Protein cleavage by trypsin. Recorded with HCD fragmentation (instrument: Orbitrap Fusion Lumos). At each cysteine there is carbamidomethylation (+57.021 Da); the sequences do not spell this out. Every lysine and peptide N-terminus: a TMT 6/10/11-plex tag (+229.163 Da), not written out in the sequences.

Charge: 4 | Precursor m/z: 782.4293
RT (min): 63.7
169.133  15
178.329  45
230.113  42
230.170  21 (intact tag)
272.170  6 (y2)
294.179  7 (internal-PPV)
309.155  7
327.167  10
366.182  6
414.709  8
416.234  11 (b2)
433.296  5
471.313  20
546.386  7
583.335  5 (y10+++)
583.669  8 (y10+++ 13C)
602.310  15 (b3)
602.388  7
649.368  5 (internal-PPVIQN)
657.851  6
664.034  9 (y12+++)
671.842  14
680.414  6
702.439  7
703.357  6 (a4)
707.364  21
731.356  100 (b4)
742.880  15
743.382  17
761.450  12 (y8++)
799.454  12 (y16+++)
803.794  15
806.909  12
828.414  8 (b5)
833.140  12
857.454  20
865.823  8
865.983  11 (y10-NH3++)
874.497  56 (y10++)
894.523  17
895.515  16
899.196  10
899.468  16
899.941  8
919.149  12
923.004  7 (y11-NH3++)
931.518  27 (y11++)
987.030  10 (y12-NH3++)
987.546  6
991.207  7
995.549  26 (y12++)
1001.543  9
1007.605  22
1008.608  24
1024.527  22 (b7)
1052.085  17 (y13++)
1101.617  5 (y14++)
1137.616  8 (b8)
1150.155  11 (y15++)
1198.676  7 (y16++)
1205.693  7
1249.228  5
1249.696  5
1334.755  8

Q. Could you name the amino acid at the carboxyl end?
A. It is arginine (R).

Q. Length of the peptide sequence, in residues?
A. The peptide is 20 residues long.

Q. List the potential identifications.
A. GEWEPPVIQNPEYKGEWKPR
Chance of being right: 99%

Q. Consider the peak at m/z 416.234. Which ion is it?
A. At m/z 416.234 the ion is b2, which denotes the first 2 residues (GE), charge 1+.